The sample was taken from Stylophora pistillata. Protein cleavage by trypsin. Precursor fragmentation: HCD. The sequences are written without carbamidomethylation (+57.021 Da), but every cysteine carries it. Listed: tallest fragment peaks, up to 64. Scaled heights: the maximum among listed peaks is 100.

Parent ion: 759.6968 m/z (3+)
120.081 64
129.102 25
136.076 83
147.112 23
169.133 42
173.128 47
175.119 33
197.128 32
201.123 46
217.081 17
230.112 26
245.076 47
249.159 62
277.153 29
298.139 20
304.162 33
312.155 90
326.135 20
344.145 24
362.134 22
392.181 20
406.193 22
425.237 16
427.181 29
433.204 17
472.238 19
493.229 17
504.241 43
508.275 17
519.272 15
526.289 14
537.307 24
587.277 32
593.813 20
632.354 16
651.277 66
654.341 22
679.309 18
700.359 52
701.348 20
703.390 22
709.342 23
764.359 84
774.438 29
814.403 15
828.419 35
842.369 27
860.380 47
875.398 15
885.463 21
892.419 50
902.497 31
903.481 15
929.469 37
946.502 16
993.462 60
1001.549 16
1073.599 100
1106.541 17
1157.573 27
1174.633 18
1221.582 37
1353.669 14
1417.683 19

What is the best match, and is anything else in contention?
LYDTYGFPVDLTQLM(ox)AEER
Assignment confidence: 0.99

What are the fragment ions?
* 120.081 = F immonium
* 136.076 = Y immonium
* 169.133 = int. PV-28
* 175.119 = y1
* 197.128 = int. PV
* 217.081 = int. DT
* 230.112 = int. TQ
* 249.159 = a2
* 277.153 = b2
* 304.162 = y2
* 312.155 = int. PVD
* 392.181 = b3
* 425.237 = int. PVDL
* 433.204 = y3
* 493.229 = b4
* 504.241 = y4
* 526.289 = int. PVDLT
* 587.277 = y5-64
* 651.277 = y5
* 654.341 = int. PVDLTQ
* 700.359 = y6-64
* 764.359 = y6
* 828.419 = y7-64
* 842.369 = b7-18
* 860.380 = b7
* 875.398 = y7-17
* 892.419 = y7
* 929.469 = y8-64
* 993.462 = y8
* 1106.541 = y9
* 1157.573 = y10-64
* 1221.582 = y10
* 1417.683 = y12

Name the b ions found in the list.
b2, b3, b4 and b7.